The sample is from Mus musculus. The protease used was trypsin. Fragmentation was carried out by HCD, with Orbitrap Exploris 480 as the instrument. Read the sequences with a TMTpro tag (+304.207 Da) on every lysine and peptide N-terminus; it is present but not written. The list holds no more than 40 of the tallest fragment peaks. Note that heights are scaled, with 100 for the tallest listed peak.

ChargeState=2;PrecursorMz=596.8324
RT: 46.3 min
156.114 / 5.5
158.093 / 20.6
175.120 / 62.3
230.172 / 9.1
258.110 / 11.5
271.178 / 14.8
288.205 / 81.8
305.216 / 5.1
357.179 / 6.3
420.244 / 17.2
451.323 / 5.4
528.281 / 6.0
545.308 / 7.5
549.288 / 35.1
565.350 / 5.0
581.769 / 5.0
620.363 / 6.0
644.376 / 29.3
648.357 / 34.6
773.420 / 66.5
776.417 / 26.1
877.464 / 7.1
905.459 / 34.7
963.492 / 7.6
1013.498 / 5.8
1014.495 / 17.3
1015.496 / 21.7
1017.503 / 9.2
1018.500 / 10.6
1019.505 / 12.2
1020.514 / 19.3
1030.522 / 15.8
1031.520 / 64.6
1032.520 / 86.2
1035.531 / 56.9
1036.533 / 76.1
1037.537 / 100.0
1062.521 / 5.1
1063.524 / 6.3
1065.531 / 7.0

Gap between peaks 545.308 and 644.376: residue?
The gap comes to 99.068. The residue that fits is valine (V), residue mass 99.068.

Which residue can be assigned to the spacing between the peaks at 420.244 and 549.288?
Measured gap 129.044 versus residue mass 129.043: a match to glutamate (E).

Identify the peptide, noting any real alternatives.
#1 DEVQELR: 0.99

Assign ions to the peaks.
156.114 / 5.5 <?>
158.093 / 20.6 <y1-NH3>
175.120 / 62.3 <y1>
230.172 / 9.1 <?>
258.110 / 11.5 <internal QE>
271.178 / 14.8 <y2-NH3>
288.205 / 81.8 <y2>
305.216 / 5.1 <cleaved tag>
357.179 / 6.3 <internal EVQ>
420.244 / 17.2 <b1>
451.323 / 5.4 <?>
528.281 / 6.0 <y4-NH3>
545.308 / 7.5 <y4>
549.288 / 35.1 <b2>
565.350 / 5.0 <?>
581.769 / 5.0 <?>
620.363 / 6.0 <a3>
644.376 / 29.3 <y5>
648.357 / 34.6 <b3>
773.420 / 66.5 <y6>
776.417 / 26.1 <b4>
877.464 / 7.1 <a5>
905.459 / 34.7 <b5>
963.492 / 7.6 <?>
1013.498 / 5.8 <?>
1014.495 / 17.3 <?>
1015.496 / 21.7 <?>
1017.503 / 9.2 <?>
1018.500 / 10.6 <?>
1019.505 / 12.2 <?>
1020.514 / 19.3 <?>
1030.522 / 15.8 <?>
1031.520 / 64.6 <?>
1032.520 / 86.2 <?>
1035.531 / 56.9 <?>
1036.533 / 76.1 <?>
1037.537 / 100.0 <?>
1062.521 / 5.1 <?>
1063.524 / 6.3 <?>
1065.531 / 7.0 <?>

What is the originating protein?
Rho guanine nucleotide exchange factor 7 (Arhgef7, Q9ES28), residues 815 to 821.

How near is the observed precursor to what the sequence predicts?
The theoretical value, m/z 596.8283, yields a relative error of +6.9 ppm.